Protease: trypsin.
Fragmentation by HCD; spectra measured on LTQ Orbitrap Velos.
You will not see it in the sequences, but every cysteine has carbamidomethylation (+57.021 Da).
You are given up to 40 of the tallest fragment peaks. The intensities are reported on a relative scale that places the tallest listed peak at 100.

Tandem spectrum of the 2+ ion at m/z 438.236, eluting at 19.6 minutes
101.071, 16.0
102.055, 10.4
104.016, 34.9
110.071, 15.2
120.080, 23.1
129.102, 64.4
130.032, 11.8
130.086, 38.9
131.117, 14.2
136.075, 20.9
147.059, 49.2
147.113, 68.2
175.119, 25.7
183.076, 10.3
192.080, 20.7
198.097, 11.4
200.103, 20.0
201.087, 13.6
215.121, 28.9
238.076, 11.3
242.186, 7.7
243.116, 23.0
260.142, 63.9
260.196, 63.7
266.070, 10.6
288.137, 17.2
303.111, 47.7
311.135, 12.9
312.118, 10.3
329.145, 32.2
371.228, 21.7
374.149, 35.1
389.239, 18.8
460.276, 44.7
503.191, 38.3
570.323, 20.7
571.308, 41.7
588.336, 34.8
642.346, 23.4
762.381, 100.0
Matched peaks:
| m/z | ion |
|---|---|
| 147.113 | y1 +K |
| 260.196 | y2 +I |
| 389.239 | y3 +E |
| 374.149 | b3 +QMN |
| 129.102 | y1-H2O |
| 130.086 | y1-NH3 |
| 242.186 | y2-H2O |
| 371.228 | y3-H2O |
| 101.071 | a1 |
| 102.055 | immonium E |
Top candidate: QMNIEIK
How sure: 35%
Not ruled out: ALACAELK (confidence 25%)
More than one peptide fits the precursor and some of the fragments.
Neutral mass: 874.457 Da